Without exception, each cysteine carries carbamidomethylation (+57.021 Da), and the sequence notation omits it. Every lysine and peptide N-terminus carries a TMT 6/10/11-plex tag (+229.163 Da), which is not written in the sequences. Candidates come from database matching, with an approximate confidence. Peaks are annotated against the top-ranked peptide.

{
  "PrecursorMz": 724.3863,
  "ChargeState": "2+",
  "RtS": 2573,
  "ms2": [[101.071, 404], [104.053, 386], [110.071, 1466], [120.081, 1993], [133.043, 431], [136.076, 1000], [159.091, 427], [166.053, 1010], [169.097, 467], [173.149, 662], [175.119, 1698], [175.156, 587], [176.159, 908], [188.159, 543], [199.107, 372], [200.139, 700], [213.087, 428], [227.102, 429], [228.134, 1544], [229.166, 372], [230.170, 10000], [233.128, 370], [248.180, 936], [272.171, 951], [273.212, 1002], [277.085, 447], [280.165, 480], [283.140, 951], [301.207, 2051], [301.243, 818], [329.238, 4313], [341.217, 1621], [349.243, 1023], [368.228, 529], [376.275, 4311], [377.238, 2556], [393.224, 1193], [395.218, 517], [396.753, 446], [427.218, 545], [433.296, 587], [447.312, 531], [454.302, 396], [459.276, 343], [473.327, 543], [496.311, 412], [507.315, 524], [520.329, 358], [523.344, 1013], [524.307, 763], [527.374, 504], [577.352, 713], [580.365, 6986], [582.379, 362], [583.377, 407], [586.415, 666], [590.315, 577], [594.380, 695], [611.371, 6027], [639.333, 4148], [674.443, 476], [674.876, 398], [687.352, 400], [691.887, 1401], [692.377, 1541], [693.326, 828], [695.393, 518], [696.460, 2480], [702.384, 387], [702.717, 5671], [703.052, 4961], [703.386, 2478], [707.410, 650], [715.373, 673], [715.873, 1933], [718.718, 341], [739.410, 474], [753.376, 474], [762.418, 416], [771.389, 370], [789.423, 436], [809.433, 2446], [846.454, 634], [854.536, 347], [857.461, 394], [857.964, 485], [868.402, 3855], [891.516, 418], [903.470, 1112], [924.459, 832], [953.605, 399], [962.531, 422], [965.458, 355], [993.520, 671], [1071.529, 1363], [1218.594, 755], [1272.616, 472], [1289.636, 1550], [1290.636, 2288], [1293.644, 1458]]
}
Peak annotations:
376.28: y1
523.34: y2
580.37: y3
695.39: y4
809.43: y5
924.46: y6
1071.53: y7
377.24: b1
524.31: b2
639.33: b3
753.38: b4
868.40: b5
349.24: a1
496.31: a2
715.37: parent-H2O^2
715.87: parent-NH3^2
120.08: imm. F
230.17: whole tag
Proposed peptide: FFDNDGFK - 99%
Mods: only the fixed ones; Theoretical neutral mass: 1446.7549 Da; Precursor mass error: +2.2 ppm; Share of listed intensity explained: 36%; From protein: Phosphoglucosamine mutase (glmM, A0ABX6NFN6); Taxon: Oceanidesulfovibrio marinus; Observed mass: 1446.758 Da; Stretches of unproven order: none

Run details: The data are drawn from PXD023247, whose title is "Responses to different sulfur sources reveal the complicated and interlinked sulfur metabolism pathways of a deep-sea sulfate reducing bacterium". The specimen is from Oceanidesulfovibrio marinus. Enzymatic digestion was performed using trypsin. Mass spectrometer: Q Exactive Plus. Fragmentation method: HCD.